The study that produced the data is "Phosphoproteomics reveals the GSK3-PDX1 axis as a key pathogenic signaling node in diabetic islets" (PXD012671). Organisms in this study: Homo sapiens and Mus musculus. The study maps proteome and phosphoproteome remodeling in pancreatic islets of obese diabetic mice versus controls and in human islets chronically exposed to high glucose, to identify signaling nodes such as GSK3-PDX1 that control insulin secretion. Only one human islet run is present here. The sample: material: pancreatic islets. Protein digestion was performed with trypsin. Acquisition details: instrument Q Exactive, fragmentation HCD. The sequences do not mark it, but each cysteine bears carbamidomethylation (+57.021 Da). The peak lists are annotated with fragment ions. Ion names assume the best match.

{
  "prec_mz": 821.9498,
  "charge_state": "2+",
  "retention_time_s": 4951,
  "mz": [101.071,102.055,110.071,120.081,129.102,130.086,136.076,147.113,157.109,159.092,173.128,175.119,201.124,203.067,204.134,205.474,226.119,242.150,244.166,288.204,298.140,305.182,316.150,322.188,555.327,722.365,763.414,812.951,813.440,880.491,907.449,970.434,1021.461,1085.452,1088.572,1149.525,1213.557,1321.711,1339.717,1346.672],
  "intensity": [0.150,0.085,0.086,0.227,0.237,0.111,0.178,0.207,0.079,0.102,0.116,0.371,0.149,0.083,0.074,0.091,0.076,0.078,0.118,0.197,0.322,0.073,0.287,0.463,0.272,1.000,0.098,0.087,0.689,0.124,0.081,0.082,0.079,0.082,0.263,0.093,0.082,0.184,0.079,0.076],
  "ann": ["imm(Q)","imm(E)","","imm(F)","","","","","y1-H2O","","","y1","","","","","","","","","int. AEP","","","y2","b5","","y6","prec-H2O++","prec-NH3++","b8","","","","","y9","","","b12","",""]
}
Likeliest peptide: RVVAEPVELAQEFR
How sure: very likely
Modified residues: none; Error: +0.7 ppm; Matched intensity: 47%; Bond coverage: 4 of 13; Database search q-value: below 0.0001; Neutral mass: 1641.885 Da; Order not shown by the fragments: R1-E5, P6-E8, L9-E12